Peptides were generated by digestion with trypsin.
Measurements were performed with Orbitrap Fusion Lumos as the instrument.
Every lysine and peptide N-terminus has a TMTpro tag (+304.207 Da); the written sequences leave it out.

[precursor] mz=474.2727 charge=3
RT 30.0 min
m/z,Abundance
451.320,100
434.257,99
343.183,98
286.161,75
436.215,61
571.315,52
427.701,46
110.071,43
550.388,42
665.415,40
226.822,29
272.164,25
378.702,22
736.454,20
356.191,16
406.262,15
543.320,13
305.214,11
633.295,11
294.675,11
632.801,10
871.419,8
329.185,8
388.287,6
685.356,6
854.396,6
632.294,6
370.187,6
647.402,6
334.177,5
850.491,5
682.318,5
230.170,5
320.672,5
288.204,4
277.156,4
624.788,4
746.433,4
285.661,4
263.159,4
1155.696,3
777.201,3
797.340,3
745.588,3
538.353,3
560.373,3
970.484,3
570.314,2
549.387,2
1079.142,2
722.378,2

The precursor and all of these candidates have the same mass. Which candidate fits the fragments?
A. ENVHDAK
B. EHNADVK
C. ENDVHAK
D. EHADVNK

B

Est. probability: 0.99
Marked peaks:
m/z 451.320: y1
m/z 434.257: b1
m/z 343.183: b3++
m/z 286.161: b2++
m/z 436.215: b5++
m/z 571.315: b2
m/z 427.701: b5-NH3++
m/z 110.071: imm(H)
m/z 550.388: y2
m/z 665.415: y3
m/z 378.702: b4++
m/z 736.454: y4
m/z 406.262: a1
m/z 543.320: a2
m/z 305.214: whole tag
m/z 871.419: b5
m/z 685.356: b3
m/z 854.396: b5-NH3
m/z 370.187: b4-NH3++
m/z 647.402: y3-H2O
m/z 334.177: b3-H2O++
m/z 850.491: y5
m/z 277.156: b2-H2O++
m/z 970.484: b6